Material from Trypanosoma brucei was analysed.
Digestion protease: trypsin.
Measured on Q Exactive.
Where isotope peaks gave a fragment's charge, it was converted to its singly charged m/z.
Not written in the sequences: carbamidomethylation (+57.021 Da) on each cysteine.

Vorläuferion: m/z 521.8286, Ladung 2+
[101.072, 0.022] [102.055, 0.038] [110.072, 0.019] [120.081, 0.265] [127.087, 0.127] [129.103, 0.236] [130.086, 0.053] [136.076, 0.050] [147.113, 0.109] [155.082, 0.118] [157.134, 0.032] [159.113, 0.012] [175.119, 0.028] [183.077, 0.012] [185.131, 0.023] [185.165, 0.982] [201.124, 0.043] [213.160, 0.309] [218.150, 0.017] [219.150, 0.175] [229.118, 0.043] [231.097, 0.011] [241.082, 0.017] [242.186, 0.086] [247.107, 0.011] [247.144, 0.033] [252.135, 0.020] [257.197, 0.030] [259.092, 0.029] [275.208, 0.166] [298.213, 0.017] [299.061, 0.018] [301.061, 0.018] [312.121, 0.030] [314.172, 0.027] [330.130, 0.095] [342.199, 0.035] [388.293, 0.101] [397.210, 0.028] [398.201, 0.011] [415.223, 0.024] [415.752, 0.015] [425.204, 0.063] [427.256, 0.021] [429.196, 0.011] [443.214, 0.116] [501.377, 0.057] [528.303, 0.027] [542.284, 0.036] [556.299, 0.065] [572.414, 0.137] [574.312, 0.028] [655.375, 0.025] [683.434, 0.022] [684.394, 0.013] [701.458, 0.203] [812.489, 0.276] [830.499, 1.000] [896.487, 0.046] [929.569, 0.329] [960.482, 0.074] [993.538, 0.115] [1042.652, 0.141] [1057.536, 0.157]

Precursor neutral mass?
By the relation M = (m/z − 1.00728) × 2, M is 1041.643 Da.

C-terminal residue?
Lysine (K)

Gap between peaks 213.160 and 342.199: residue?
Delta = 129.039; match: glutamate (E) (residue mass 129.043).

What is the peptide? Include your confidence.
LVEEALLKK
Match probability: 99%

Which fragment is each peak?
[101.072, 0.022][?] [102.055, 0.038][immonium E] [110.072, 0.019][?] [120.081, 0.265][?] [127.087, 0.127][?] [129.103, 0.236][y1-H2O] [130.086, 0.053][y1-NH3] [136.076, 0.050][?] [147.113, 0.109][y1] [155.082, 0.118][?] [157.134, 0.032][int(AL-CO)] [159.113, 0.012][?] [175.119, 0.028][?] [183.077, 0.012][?] [185.131, 0.023][int(AL)] [185.165, 0.982][a2] [201.124, 0.043][int(VE-CO)] [213.160, 0.309][b2] [218.150, 0.017][?] [219.150, 0.175][?] [229.118, 0.043][int(VE)] [231.097, 0.011][int(EE-CO)] [241.082, 0.017][int(EE-H2O)] [242.186, 0.086][int(LK)] [247.107, 0.011][?] [247.144, 0.033][?] [252.135, 0.020][?] [257.197, 0.030][y2-H2O] [259.092, 0.029][int(EE)] [275.208, 0.166][y2] [298.213, 0.017][int(ALL)] [299.061, 0.018][?] [301.061, 0.018][?] [312.121, 0.030][int(EEA-H2O)] [314.172, 0.027][int(EAL)] [330.130, 0.095][int(EEA)] [342.199, 0.035][b3] [388.293, 0.101][y3] [397.210, 0.028][?] [398.201, 0.011][?] [415.223, 0.024][?] [415.752, 0.015][y7 2+] [425.204, 0.063][?] [427.256, 0.021][int(EALL)] [429.196, 0.011][int(VEEA)] [443.214, 0.116][int(EEAL)] [501.377, 0.057][y4] [528.303, 0.027][?] [542.284, 0.036][b5] [556.299, 0.065][?] [572.414, 0.137][y5] [574.312, 0.028][?] [655.375, 0.025][?] [683.434, 0.022][?] [684.394, 0.013][?] [701.458, 0.203][y6] [812.489, 0.276][y7-H2O] [830.499, 1.000][y7] [896.487, 0.046][?] [929.569, 0.329][y8] [960.482, 0.074][?] [993.538, 0.115][?] [1042.652, 0.141][parent] [1057.536, 0.157][?]

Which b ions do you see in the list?
b2, b3 and b5.

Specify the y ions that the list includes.
y1, y2, y3, y4, y5, y6, y7 and y8.

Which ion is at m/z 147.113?
The peak at m/z 147.113 belongs to y1, i.e. the last residue (K), charge 1+.